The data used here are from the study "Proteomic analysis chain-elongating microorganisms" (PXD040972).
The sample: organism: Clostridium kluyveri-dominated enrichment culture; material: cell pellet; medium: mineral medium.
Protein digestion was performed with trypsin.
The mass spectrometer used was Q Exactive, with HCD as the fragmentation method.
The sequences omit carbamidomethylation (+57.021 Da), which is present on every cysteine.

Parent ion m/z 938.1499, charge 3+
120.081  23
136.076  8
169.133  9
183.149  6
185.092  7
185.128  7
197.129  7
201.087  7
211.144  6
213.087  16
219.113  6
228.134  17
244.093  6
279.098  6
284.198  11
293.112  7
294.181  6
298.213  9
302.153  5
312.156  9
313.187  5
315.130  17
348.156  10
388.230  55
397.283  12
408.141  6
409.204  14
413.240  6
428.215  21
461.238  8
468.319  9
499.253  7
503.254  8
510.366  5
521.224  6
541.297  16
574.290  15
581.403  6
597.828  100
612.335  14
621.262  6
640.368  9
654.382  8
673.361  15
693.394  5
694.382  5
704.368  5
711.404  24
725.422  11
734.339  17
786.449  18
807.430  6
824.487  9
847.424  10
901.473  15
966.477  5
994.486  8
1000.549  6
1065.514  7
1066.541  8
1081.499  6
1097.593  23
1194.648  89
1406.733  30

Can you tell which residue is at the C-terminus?
Arginine (R).

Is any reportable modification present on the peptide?
Yes. Reportable: deamidation on N22.

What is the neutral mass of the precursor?
Result 2811.428 Da; calc: (m/z − 1.00728) × 3.

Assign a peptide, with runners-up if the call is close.
INVDYEIFAEIVPDPPVDIVAN(+0.98)GVGR
How sure: very high, 99%

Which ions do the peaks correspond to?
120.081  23 imm F
136.076  8 imm Y
169.133  9 int. VP-CO
183.149  6 unassigned
185.092  7 int. PD-CO
185.128  7 unassigned
197.129  7 int. VP
201.087  7 int. AE
211.144  6 unassigned
213.087  16 int. PD
219.113  6 int. FA
228.134  17 b2+
244.093  6 int. AN(+0.98)G
279.098  6 int. DY
284.198  11 int. IVA
293.112  7 int. YE
294.181  6 int. PPV
298.213  9 unassigned
302.153  5 unassigned
312.156  9 int. VPD
313.187  5 unassigned
315.130  17 unassigned
348.156  10 int. FAE
388.230  55 y4+
397.283  12 unassigned
408.141  6 int. DYE
409.204  14 unassigned
413.240  6 int. AEIV
428.215  21 unassigned
461.238  8 int. EIFA
468.319  9 unassigned
499.253  7 unassigned
503.254  8 y5+
510.366  5 unassigned
521.224  6 int. DYEI
541.297  16 unassigned
574.290  15 y6+
581.403  6 unassigned
597.828  100 y12++
612.335  14 unassigned
621.262  6 unassigned
640.368  9 unassigned
654.382  8 unassigned
673.361  15 y7+
693.394  5 unassigned
694.382  5 unassigned
704.368  5 unassigned
711.404  24 unassigned
725.422  11 unassigned
734.339  17 b6+
786.449  18 y8+
807.430  6 unassigned
824.487  9 unassigned
847.424  10 b7+
901.473  15 y9+
966.477  5 unassigned
994.486  8 b8+
1000.549  6 y10+
1065.514  7 b9+
1066.541  8 unassigned
1081.499  6 unassigned
1097.593  23 y11+
1194.648  89 y12+
1406.733  30 b12+

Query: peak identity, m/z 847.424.
The ion at m/z 847.424 is b7+, corresponding to the first 7 residues (INVDYEI), charge 1+.

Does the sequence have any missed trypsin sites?
It has none.